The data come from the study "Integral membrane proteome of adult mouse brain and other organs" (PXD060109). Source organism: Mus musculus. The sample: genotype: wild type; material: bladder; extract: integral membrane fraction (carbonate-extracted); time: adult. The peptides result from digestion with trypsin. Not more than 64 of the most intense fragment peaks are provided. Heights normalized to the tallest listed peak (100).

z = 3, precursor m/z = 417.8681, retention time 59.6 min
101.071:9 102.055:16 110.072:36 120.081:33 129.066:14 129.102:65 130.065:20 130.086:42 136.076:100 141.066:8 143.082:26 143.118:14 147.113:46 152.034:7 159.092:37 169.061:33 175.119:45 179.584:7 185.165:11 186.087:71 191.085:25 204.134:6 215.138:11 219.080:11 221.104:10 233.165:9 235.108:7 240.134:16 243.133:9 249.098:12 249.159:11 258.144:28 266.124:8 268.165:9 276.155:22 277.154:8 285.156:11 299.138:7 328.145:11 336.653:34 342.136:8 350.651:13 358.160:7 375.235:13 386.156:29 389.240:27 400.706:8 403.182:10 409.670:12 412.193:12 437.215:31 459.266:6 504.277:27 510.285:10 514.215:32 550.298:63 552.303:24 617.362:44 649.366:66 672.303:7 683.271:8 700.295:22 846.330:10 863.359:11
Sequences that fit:
1. (pyro)-QHHQWYLEK: 0.99
Chemical formula: C59H78N16O15 | Calculated mass: 1250.5833 Da | Mass error: -0.6 ppm | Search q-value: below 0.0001 | From protein: 3-oxo-5-alpha-steroid 4-dehydrogenase 1 (Srd5a1, Q68FF9) | Observed mass: 1250.582 Da | Residues whose order the peaks leave open: Q1-H2
Peak annotations:
101.07	imm. Q
102.06	imm. E
110.07	imm. H
129.10	y1-H2O+
130.09	y1-NH3+
136.08	imm. Y
147.11	y1+
159.09	imm. W
221.10	a2+
249.10	b2+
258.14	y2-H2O+
276.16	y2+
342.14	b5-NH3++
350.65	b5++
358.16	a3+
386.16	b3+
389.24	y3+
403.18	HHQ internal
412.19	parent-NH3+++
514.22	b4+
552.30	y4+
672.30	a5+
683.27	b5-NH3+
700.30	b5+
846.33	b6-NH3+
863.36	b6+